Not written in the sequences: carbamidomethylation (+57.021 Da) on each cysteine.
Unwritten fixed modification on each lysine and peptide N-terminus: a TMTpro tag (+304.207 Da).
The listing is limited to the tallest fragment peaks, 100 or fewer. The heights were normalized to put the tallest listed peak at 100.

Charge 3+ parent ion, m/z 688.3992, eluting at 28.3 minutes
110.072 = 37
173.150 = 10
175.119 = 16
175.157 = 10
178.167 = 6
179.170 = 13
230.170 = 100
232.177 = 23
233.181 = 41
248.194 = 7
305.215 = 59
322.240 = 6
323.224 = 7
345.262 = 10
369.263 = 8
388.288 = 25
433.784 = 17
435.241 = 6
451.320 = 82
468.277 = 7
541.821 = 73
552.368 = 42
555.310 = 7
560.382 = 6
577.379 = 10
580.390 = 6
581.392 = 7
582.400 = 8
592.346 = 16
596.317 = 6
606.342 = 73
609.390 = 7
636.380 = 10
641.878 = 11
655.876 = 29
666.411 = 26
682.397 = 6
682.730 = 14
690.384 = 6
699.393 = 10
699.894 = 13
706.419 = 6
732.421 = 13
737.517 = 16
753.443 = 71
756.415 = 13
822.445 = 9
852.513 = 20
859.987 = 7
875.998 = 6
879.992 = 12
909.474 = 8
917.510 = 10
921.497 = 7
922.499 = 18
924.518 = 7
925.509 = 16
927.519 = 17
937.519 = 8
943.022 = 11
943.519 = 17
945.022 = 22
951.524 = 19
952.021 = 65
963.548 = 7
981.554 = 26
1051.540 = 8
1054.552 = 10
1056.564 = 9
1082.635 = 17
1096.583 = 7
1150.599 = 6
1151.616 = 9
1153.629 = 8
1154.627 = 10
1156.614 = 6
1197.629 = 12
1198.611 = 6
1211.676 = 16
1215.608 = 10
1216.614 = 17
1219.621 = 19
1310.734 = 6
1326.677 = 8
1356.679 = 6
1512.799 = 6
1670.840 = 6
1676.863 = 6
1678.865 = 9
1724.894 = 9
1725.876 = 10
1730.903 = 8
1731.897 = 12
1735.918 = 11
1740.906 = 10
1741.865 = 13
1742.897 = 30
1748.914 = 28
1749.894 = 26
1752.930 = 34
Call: KETDEVSNTK
Confidence: high
Formula: C70[13C]21H154N16[15N]6O30; Calculated monoisotopic mass: 2062.1728 Da; Bond coverage: 9 of 9; From protein: Protein PRRC2C (PRRC2C, Q9Y520); Protein positions: 365-374; Measured neutral mass: 2062.176 Da; Stretches of unproven order: none
Identified fragments:
- 451.32: y1+
- 552.37: y2+
- 666.41: y3+
- 753.44: y4+
- 852.51: y5+
- 981.55: y6+
- 1096.58: y7+
- 1197.63: y8+
- 1326.68: y9+
- 737.52: b1+
- 369.26: b1++
- 433.78: b2++
- 1082.64: b4+
- 541.82: b4++
- 1211.68: b5+
- 606.34: b5++
- 655.88: b6++
- 699.39: b7++
- 756.42: b8++
- 963.55: y6-H2O+
- 690.38: b7-H2O++
- 682.40: parent-H2O+++
- 305.22: intact tag
- 682.73: parent-H2O+++ iso1
- 699.89: b7++ iso1

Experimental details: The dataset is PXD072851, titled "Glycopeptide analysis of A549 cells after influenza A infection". Host proteins cross-linked to influenza A haemagglutinin were knocked down by siRNA in A549 cells, and the effect on the host proteome and on haemagglutinin glycosylation after infection was measured. Full proteome and glycopeptide-enriched samples were TMT-labelled, pooled and pre-fractionated before LC-MS/MS; these runs are full-proteome fractions of one TMT set. Sample conditions: organism: Homo sapiens; influenza A virus; strain: A549; material: cells; fraction: F14. Cleaved with trypsin. The fragmentation method was HCD.